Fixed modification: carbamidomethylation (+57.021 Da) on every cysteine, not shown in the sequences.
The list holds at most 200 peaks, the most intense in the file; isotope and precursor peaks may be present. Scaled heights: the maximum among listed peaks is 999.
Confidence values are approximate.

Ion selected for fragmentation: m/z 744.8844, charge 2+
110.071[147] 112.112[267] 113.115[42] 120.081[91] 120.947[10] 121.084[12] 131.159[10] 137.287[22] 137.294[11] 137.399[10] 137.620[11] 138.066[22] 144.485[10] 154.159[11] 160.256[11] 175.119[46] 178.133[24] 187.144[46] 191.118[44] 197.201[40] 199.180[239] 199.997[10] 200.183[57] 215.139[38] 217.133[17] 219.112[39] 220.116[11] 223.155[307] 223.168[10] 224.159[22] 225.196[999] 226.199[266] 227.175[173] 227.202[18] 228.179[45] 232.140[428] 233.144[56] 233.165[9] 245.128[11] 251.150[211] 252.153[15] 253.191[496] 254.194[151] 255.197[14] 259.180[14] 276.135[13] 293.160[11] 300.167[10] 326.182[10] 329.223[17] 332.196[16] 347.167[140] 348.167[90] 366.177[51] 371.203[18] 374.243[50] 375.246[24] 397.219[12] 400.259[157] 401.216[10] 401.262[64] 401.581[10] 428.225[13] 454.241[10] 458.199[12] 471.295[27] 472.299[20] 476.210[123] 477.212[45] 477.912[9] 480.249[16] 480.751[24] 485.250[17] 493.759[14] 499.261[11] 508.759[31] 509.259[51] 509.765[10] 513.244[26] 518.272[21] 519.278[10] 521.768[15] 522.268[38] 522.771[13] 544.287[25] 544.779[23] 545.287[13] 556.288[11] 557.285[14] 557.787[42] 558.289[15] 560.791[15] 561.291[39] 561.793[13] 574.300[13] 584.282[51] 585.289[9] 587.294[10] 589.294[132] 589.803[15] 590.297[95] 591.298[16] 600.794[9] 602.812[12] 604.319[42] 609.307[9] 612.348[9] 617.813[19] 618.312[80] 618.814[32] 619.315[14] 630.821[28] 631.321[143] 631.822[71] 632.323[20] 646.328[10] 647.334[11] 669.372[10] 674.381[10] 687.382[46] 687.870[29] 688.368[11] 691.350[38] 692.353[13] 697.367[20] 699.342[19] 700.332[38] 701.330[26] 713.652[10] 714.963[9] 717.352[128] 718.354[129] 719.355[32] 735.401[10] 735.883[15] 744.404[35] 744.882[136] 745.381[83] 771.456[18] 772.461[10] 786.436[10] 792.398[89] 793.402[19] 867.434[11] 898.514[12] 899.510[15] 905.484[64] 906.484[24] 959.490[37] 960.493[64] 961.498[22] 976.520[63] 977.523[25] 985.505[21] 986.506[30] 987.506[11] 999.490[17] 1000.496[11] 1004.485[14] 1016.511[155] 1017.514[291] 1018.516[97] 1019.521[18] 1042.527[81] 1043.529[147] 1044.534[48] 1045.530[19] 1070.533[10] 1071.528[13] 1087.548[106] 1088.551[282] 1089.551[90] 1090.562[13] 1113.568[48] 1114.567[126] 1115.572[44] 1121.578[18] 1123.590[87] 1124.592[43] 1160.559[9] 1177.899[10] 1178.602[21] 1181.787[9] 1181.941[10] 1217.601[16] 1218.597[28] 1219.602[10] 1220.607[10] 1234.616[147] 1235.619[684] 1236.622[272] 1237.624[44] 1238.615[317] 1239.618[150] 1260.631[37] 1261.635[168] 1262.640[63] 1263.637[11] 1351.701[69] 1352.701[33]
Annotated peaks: 175.119 y1 | 604.319 y6 | 691.350 y7 | 792.398 y8 | 905.484 y9 | 976.520 y10 | 1123.590 y11 | 1238.615 y12 | 1351.701 y13 | 251.150 b2 | 366.177 b3 | 513.244 b4 | 584.282 b5 | 697.367 b6 | 587.294 y6-NH3 | 959.490 y10-NH3 | 480.249 y10-NH3++ | 1220.607 y12-H2O | 867.434 b8-H2O | 223.155 a2 | 485.250 a4 | 556.288 a5 | 669.372 a6 | 735.883 parent-H2O++ | 744.882 parent++ | 110.071 imm. H | 120.081 imm. F | 121.084 imm. F isotope | 224.159 a2 isotope | 252.153 b2 isotope | 585.289 b5 isotope | 692.353 y7 isotope | 745.381 parent++ isotope | 793.402 y8 isotope | 906.484 y9 isotope | 977.523 y10 isotope | 1124.592 y11 isotope | 1239.618 y12 isotope | 1352.701 y13 isotope
ID: HIDFALTSPFGGAR - 99%
Mods: none; Molecular formula: C68H101N19O19; Precursor error: +1.4 ppm; Intensity explained: 20%; Source protein: 40s ribosomal protein s9 (A0A0F7SN08); Organism: Phaffia rhodozyma; Observed mass: 1487.754 Da; Order taken from the database: P9-A13

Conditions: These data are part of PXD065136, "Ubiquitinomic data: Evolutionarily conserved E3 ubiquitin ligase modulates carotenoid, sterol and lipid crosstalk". The sample under study is from Phaffia rhodozyma. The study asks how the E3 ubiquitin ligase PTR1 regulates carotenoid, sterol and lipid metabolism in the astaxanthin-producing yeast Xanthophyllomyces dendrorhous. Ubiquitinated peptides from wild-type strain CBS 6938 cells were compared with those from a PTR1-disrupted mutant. Sample details: strain: CBS 6938; material: cells; time: 12 h culture; extract: K-ε-GG ubiquitin remnant peptide enrichment. For digestion, trypsin was used. Instrument = Q Exactive HF-X; fragmentation = HCD.